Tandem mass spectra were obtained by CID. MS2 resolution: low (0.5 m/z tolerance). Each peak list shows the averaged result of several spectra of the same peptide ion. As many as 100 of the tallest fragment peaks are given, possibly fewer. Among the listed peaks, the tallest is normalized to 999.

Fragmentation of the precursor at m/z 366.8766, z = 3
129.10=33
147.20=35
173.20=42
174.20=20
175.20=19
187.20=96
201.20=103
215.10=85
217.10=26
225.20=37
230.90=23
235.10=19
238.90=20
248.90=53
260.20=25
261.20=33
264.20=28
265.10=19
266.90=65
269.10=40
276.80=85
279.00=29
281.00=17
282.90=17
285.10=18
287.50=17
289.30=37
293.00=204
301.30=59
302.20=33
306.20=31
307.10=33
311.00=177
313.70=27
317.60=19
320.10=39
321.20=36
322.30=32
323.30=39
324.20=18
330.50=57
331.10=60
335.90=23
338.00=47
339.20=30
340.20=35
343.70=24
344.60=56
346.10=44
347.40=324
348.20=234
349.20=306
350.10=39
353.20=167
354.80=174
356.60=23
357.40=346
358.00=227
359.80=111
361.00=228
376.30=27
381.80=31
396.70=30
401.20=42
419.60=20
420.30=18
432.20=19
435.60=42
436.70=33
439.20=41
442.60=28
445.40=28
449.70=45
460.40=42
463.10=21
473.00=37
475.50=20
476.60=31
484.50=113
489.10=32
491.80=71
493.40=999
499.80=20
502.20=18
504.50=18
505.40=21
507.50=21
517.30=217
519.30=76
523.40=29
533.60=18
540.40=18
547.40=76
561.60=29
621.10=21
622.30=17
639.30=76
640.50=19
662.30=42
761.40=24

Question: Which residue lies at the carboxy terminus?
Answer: Lysine (K).

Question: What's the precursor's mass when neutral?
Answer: Applying (m/z − 1.00728) × 3 yields 1097.608 Da.

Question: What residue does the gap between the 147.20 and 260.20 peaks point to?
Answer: Subtraction gives 113.00, which matches the residue mass of leucine or isoleucine (L/I) (113.08).

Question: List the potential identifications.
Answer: ISHVDSISIK
P(correct): 0.99

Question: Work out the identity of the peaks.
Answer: [(493.40, "y9++"), (347.40, "y3"), (361.00, "precursor-H2O+++"), (484.50, "y9-H2O++"), (201.20, "b2"), (276.80, "b5++"), (547.40, "y5"), (639.30, "b6"), (460.40, "y4"), (147.20, "y1"), (260.20, "y2"), (761.40, "y7")]

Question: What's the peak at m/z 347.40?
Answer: m/z 347.40 is due to y3, that is, the last 3 residues (SIK), charge 1+.

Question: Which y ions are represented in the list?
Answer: y1, y2, y3, y4, y5, y7 and y9.

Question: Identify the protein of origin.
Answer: tRNA endonuclease vms1 (vms1, O74977), residues 350 to 359.